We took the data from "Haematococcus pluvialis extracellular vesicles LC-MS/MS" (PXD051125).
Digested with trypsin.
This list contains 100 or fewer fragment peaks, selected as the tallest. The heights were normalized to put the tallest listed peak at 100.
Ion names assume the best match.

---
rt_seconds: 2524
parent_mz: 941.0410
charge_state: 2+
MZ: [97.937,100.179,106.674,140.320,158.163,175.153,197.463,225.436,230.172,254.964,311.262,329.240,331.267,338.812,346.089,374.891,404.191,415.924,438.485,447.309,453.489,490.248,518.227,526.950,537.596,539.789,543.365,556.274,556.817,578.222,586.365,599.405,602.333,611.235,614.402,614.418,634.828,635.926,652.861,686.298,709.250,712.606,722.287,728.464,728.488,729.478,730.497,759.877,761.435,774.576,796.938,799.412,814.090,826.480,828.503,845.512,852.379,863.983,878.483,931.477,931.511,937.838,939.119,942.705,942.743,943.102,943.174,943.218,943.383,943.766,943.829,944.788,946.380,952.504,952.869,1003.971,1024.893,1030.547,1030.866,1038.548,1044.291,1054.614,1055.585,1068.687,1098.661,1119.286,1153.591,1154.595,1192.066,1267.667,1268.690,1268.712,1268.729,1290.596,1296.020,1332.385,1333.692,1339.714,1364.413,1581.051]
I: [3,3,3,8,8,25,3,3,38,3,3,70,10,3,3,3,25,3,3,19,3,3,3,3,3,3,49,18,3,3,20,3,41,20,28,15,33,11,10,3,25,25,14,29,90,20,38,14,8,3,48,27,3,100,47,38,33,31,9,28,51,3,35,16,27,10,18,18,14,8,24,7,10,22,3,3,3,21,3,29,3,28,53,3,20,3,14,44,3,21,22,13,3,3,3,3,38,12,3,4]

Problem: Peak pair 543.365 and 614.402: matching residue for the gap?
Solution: Peak-to-peak difference 71.037; matches alanine (A), residue mass 71.037.

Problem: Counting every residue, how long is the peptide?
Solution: It contains 14 residues.

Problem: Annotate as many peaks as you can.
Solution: y_2 at 447.309 | y_5 at 728.488 | y_8 at 1055.585 | y_10 at 1267.667 | b_1 at 329.240 | b_3 at 543.365 | b_4 at 614.402 | b_6 at 826.480 | b_8 at 1038.548 | b_9 at 1153.591

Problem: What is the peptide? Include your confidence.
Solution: [+229.1629]-VLTAPDPDDPLAAK[+229.1629]
P(correct): 98%

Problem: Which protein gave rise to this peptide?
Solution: proteasome endopeptidase complex (HaLaN_05076, A0A699YSS4, Haematococcus lacustris), residues 455 to 468.

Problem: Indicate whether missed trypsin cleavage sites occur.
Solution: No.